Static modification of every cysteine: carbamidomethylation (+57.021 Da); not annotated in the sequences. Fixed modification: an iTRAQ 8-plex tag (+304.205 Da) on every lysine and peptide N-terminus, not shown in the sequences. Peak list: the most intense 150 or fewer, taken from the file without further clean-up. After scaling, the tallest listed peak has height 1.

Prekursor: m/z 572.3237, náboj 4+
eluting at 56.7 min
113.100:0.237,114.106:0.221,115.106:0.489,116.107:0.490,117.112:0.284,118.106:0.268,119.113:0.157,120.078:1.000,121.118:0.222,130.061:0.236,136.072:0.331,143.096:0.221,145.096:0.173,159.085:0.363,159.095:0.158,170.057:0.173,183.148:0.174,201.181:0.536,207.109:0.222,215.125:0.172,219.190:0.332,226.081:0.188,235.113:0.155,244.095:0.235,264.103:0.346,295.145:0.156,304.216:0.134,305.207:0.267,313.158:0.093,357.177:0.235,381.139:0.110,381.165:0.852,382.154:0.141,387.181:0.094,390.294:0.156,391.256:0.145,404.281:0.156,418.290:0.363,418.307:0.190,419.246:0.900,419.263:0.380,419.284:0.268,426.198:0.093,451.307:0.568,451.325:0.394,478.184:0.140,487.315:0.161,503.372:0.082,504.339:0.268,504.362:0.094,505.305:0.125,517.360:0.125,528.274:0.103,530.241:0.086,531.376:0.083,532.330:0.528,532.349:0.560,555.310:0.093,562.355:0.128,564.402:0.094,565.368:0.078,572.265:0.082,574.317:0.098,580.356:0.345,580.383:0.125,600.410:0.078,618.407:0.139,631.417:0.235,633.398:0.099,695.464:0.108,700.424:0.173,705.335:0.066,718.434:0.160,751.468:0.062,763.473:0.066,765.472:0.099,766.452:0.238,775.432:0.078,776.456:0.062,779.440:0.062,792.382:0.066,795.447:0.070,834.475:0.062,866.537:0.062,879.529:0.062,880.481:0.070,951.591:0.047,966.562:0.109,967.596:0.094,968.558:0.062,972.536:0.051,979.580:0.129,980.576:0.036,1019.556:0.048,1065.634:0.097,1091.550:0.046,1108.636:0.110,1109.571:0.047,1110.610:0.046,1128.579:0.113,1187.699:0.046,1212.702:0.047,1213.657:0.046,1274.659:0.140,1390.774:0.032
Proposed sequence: NIVSFNELVSLWEK
Certainty: firm
Also possible: none in contention
Mass error: -9.8 ppm
Cleavages seen: 10 of 13
Order not shown by the fragments: F5-L8
Identified fragments: 451.325 [y1], 580.356 [y2], 766.452 [y3], 879.529 [y4], 966.562 [y5], 1065.634 [y6], 419.263 [b1], 532.330 [b2], 631.417 [b3], 718.434 [b4], 562.355 [y2-H2O], 700.424 [b4-H2O], 1091.550 [b7-NH3], 1390.774 [b10-NH3], 391.256 [a1], 504.339 [a2], 357.177 [internal NEL], 159.095 [imm W], 114.106 [tag reporter], 115.106 [tag reporter], 116.107 [tag reporter], 117.112 [tag reporter], 118.106 [tag reporter], 119.113 [tag reporter], 121.118 [tag reporter]

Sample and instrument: Taxonomy: Arachis hypogaea. Conditions of this sample: run type: fraction series; material: shell; extract: high-pH reversed-phase peptide fraction; itraq channels: mixed treatment conditions. Protease for the digest: trypsin. Instrument | TripleTOF 5600.